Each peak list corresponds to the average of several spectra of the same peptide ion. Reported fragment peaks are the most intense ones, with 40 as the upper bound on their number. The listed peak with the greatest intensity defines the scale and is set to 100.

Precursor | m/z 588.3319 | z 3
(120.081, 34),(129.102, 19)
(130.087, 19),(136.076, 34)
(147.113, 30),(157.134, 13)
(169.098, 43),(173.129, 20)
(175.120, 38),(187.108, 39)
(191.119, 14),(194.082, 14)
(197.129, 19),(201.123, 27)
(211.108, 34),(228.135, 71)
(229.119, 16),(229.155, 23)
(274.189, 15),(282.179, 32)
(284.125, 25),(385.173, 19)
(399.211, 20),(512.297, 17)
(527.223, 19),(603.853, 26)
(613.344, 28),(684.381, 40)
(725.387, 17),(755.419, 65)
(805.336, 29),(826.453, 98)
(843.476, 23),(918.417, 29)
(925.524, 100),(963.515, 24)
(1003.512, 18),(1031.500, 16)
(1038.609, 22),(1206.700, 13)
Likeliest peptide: VQITDPAIVAAATLSHR
Reliability: secure
PTMs: none
Chemical formula: C77H131N23O24
Intensity explained: 63%
From protein: Chaperone protein ClpB (clpB, P63284)
Protein positions: 363-379
Taxon: Escherichia coli
Order not shown by the fragments: V1-Q2, I3-D5, P6-A7, S15-H16
Ions assigned:
* 169.098 = internal PA
* 173.129 = internal LS-CO
* 175.120 = y1+
* 201.123 = internal LS
* 211.108 = b2-NH3+
* 228.135 = b2+
* 282.179 = internal PAI
* 284.125 = internal DPA
* 385.173 = internal TDPA
* 399.211 = y3+
* 512.297 = y4+
* 603.853 = y12++
* 613.344 = y5+
* 684.381 = y6+
* 725.387 = b7+
* 755.419 = y7+
* 826.453 = y8+
* 925.524 = y9+
* 1038.609 = y10+
* 1206.700 = y12+

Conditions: Sample species: Escherichia coli. The method of fragmentation was HCD.